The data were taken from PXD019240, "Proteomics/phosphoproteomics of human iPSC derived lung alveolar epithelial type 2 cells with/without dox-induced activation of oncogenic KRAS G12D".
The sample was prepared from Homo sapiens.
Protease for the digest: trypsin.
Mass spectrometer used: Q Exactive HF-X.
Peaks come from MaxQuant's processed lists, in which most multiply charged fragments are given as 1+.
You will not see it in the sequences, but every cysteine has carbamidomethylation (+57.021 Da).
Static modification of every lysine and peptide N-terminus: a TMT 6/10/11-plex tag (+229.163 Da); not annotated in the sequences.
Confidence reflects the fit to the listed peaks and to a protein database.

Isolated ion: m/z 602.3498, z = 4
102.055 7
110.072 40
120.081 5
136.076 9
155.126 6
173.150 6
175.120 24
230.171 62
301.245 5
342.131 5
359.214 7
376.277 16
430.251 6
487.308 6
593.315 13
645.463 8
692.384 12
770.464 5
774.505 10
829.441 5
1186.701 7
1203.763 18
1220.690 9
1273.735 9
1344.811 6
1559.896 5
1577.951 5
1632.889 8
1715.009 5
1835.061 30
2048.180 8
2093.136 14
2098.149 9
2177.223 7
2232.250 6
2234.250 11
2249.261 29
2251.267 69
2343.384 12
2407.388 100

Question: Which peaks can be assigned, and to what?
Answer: 175.120 y1 | 645.463 y3 | 774.505 y4 | 1220.690 y8 | 1577.951 y9 | 1715.009 y10 | 2048.180 y13 | 359.214 b1 | 430.251 b2 | 593.315 b3 | 692.384 b4 | 829.441 b5 | 1186.701 b6 | 1273.735 b7 | 1632.889 b10 | 102.055 imm. E | 110.072 imm. H | 136.076 imm. Y | 230.171 intact tag

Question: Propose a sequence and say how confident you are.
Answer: EAYVHKSVMEELKR
Estimated confidence: very high, 99%

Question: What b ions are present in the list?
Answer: b1, b2, b3, b4, b5, b6, b7 and b10.

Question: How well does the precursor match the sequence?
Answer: Error -0.3 ppm vs. calculated m/z 602.3500.

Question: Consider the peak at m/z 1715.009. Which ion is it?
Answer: What appears at m/z 1715.009 is y10, namely the last 10 residues (HKSVMEELKR), charge 1+.

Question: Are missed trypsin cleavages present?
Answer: After K6 and K13; 2 in total.